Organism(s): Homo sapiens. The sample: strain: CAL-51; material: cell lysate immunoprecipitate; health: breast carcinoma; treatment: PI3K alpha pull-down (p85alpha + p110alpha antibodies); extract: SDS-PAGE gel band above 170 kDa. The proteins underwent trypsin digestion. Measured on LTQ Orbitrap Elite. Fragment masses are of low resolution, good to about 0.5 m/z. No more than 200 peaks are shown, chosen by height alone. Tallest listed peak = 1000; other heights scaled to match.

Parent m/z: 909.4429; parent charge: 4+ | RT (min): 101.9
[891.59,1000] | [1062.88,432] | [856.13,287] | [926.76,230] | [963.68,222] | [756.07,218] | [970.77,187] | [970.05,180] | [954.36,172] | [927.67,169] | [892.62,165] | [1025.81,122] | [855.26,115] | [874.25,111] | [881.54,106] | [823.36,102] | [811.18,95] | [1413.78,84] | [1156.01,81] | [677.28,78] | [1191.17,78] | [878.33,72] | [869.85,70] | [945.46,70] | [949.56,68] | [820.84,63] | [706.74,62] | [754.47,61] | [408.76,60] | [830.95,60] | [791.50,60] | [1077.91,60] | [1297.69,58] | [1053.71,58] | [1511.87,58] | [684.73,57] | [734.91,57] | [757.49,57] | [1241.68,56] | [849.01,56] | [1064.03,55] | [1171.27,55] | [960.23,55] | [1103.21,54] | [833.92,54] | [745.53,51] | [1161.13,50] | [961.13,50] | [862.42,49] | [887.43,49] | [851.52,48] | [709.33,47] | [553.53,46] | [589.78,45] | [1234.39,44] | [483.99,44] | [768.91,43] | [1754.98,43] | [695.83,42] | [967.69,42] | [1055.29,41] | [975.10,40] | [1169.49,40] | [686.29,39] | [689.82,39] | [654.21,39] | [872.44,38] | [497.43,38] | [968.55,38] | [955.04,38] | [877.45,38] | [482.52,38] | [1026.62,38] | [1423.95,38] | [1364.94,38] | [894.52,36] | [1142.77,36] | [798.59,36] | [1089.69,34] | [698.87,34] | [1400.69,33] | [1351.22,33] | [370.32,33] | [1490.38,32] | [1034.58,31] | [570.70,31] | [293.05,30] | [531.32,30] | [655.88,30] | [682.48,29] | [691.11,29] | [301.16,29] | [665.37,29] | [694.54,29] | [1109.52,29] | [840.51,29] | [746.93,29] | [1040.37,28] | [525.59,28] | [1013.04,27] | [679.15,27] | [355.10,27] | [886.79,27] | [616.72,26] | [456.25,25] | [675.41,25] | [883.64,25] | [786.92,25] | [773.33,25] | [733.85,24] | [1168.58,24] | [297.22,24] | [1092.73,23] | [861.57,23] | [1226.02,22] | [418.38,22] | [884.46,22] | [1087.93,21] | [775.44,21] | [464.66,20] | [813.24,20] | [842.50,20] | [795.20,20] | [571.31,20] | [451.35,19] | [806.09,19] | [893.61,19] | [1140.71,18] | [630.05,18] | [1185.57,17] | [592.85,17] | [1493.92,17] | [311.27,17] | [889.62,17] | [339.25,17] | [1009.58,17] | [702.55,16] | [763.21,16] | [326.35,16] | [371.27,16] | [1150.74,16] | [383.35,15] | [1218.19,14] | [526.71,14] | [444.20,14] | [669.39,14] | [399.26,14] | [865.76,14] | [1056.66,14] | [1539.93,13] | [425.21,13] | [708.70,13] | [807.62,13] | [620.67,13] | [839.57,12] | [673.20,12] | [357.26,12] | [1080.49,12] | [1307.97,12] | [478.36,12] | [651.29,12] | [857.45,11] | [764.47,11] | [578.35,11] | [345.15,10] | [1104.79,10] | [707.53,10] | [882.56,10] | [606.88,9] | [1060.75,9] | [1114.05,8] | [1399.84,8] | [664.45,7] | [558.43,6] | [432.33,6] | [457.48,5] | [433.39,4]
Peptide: GISEDSHLESLQ[Deamidated]DVGQSAAPTFM[Oxidation]ISPETVTGTGKK (55%); or GISEDSHLESLQDVGQ[Deamidated]SAAPTFM[Oxidation]ISPETVTGTGKK (20%); or GISEDSHLESLQDVGQSAAPTFM[Oxidation]ISPETVTGTGKK with an M+1 precursor (5%)
Labelled peaks (best match): y21^2 or b21^2 = 1062.88 | y18^2 = 926.76 | b19^2 = 963.68 | y19^2 = 970.05 | b19-H2O^2 = 954.36 | y24^3 = 823.36 | b27-H2O^2 = 1413.78 | y33^3 = 1156.01 | y8 = 791.50 | b12 = 1297.69 | b11 = 1168.58